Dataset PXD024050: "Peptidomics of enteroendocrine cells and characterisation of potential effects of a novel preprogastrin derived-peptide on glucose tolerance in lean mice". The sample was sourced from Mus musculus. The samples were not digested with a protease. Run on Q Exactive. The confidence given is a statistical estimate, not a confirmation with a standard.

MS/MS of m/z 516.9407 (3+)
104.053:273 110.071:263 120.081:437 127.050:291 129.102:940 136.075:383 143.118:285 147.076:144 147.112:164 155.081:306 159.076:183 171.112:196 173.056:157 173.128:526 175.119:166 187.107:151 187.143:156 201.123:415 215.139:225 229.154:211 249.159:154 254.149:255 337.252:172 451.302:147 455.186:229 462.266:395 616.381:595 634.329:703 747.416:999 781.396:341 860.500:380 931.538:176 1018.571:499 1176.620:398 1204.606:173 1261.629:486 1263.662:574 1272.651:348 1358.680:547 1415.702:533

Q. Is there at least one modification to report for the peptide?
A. No, nothing to report.

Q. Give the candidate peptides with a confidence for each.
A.
1. GDLSSASAIMGNAKVK, 99%

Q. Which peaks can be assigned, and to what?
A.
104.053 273 immonium M
110.071 263 ?
120.081 437 ?
127.050 291 ?
129.102 940 y1-H2O
136.075 383 ?
143.118 285 ?
147.076 144 ?
147.112 164 y1
155.081 306 ?
159.076 183 ?
171.112 196 ?
173.056 157 b2
173.128 526 ?
175.119 166 ?
187.107 151 ?
187.143 156 ?
201.123 415 ?
215.139 225 ?
229.154 211 y2-NH3
249.159 154 ?
254.149 255 ?
337.252 172 ?
451.302 147 ?
455.186 229 ?
462.266 395 ?
616.381 595 y6
634.329 703 ?
747.416 999 y7
781.396 341 ?
860.500 380 y8
931.538 176 y9
1018.571 499 y10
1176.620 398 y12
1204.606 173 ?
1261.629 486 ?
1263.662 574 y13
1272.651 348 ?
1358.680 547 ?
1415.702 533 ?

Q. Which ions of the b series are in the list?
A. b2.